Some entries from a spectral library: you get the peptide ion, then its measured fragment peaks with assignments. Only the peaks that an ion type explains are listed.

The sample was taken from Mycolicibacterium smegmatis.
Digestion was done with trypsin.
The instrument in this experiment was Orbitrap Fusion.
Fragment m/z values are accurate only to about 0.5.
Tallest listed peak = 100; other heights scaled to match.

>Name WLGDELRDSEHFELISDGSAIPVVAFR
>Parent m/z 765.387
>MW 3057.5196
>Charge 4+
| m/e | relative abundance | annotation |
| ----- | ----- | ----- |
| 175.1 | 8 | y1 |
| 197.2 | 10 | y3 2+ |
| 272.1 | 8 | a2 |
| 296.2 | 6 | y5 2+ |
| 300.1 | 4 | b2 |
| 344.8 | 39 | y6 2+ |
| 492.3 | 21 | y4 |
| 591.4 | 9 | y5 |
| 669.9 | 7 | b11 2+ |
| 688.4 | 100 | y6 |
| 689.4 | 35 | y6 iso1 |
| 743.4 | 5 | b12 2+ |
| 801.6 | 6 | y7 |
| 808.1 | 40 | b13 2+ |
| 864.7 | 44 | b14 2+ |
| 872.6 | 5 | y8 |
| 1021.9 | 4 | b17 2+ |
| 1050.7 | 13 | b18 2+ |
| 1085.2 | 30 | b19-H2O 2+ |
| 1094.2 | 5 | b19 2+ |
| 1120.7 | 14 | b20-H2O 2+ |
| 1129.8 | 9 | b20 2+ |
END
ID confidence: 0.99

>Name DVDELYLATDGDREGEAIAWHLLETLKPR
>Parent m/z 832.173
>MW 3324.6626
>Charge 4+
| m/e | relative abundance | annotation |
| ----- | ----- | ----- |
| 136.2 | 10 | imm Y |
| 159.1 | 17 | imm W |
| 175.1 | 6 | y1 |
| 187.1 | 83 | a2 |
| 215.1 | 28 | b2 |
| 272.1 | 13 | y2 |
| 312.1 | 5 | b3-H2O |
| 330.2 | 20 | b3 |
| 400.2 | 11 | y3 |
| 431.2 | 7 | a4 |
| 459.2 | 20 | b4 |
| 553.8 | 24 | y9 2+ or y14-H2O 3+ |
| 614.5 | 13 | y5 |
| 682.7 | 10 | y11 2+ |
| 743.4 | 17 | y6 |
| 744.3 | 7 | y6 iso1 |
| 803.3 | 22 | y21 3+ |
| 827.0 | 46 | y22 3+ |
| 856.6 | 32 | y7 |
| 857.5 | 14 | y7 iso1 |
| 864.9 | 58 | y23 3+ |
| 919.2 | 100 | y24 3+ or b8 |
| 956.8 | 30 | y25 3+ |
| 969.7 | 22 | y8 |
| 970.6 | 11 | y8 iso1 |
| 999.8 | 7 | y26 3+ |
| 1038.1 | 21 | y27 3+ |
| 1106.7 | 14 | y9 |
| 1107.7 | 5 | y9 iso1 |
| 1204.4 | 5 | y21 2+ |
| 1239.9 | 10 | y22 2+ |
END
ID confidence: 0.99

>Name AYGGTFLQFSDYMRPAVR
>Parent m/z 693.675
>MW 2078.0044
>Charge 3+
| m/e | relative abundance | annotation |
| ----- | ----- | ----- |
| 120.2 | 5 | imm F |
| 136.1 | 93 | imm Y |
| 175.1 | 22 | y1 |
| 207.1 | 68 | a2 |
| 235.1 | 12 | b2 |
| 345.1 | 8 | y3 |
| 442.3 | 10 | y4 |
| 443.4 | 4 | y4 iso1 |
| 446.8 | 17 | y7 2+ |
| 547.8 | 8 | y9 2+ |
| 621.4 | 24 | y10 2+ |
| 685.7 | 38 | y11 2+ |
| 815.3 | 12 | y13 2+ |
| 892.3 | 11 | y7 |
| 893.2 | 7 | y7 iso1 |
| 914.3 | 21 | y16-H2O 2+ or y16-NH3 2+ |
| 923.2 | 100 | y16 2+ |
END
ID confidence: 0.99

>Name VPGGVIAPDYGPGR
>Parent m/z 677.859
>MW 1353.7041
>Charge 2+
| m/e | relative abundance | annotation |
| ----- | ----- | ----- |
| 136.0 | 100 | imm Y |
| 158.1 | 9 | y1-NH3 |
| 175.1 | 28 | y1 |
| 197.0 | 11 | b2 |
| 311.2 | 42 | b4 |
| 381.2 | 10 | y7 2+ |
| 382.3 | 16 | a5 |
| 410.2 | 14 | b5 |
| 495.3 | 15 | a6 |
| 505.3 | 9 | b6-H2O |
| 549.3 | 39 | y5 |
| 761.5 | 59 | y7 |
| 762.4 | 16 | y7 iso1 |
| 832.4 | 54 | y8 |
| 945.5 | 43 | y9 |
| 1158.6 | 36 | y12 |
END
ID confidence: 0.99

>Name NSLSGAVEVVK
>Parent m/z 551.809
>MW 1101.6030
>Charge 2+
| m/e | relative abundance | annotation |
| ----- | ----- | ----- |
| 129.2 | 63 | y1-H2O |
| 147.1 | 61 | y1 |
| 174.1 | 59 | a2 |
| 202.1 | 49 | b2 |
| 246.1 | 18 | y2 |
| 287.2 | 15 | a3 |
| 297.1 | 25 | b3-H2O |
| 315.1 | 38 | b3 |
| 345.2 | 21 | y3 |
| 456.3 | 12 | y4-H2O |
| 474.4 | 15 | y4 |
| 573.4 | 11 | y5 |
| 701.5 | 49 | y7 |
| 702.4 | 11 | y7 iso1 |
| 788.5 | 100 | y8 |
| 789.5 | 24 | y8 iso1 |
| 901.6 | 34 | y9 |
| 902.5 | 17 | y9 iso1 |
END
ID confidence: 0.99